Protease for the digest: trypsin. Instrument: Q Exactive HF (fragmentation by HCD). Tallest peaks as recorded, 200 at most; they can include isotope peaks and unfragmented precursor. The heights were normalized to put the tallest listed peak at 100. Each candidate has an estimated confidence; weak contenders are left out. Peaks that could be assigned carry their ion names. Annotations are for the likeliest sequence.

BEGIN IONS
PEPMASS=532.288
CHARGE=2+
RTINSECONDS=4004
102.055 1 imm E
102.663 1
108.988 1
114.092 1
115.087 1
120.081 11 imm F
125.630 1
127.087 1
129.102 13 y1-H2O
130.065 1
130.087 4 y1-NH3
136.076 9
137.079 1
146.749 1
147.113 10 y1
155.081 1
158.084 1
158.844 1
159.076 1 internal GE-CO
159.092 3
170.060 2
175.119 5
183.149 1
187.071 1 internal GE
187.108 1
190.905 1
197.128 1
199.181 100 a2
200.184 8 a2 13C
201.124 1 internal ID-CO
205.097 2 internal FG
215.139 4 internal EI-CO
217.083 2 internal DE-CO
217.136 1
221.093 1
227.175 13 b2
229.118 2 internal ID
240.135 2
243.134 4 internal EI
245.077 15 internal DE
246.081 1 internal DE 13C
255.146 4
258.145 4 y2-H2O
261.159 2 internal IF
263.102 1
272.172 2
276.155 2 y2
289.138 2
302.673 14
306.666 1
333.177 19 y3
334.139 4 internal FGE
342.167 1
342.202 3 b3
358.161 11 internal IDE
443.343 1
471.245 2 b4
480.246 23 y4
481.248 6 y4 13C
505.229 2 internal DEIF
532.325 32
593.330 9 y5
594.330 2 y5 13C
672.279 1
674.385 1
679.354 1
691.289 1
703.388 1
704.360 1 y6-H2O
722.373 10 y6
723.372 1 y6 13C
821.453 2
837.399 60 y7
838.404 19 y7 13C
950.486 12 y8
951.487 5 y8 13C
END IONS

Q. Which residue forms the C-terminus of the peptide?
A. Lysine, written K.

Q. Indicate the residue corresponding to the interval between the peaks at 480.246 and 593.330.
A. A residue mass of 113.084, that of leucine or isoleucine (L/I), matches the observed gap of 113.084.

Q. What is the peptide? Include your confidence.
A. LIDEIFGEK 0.99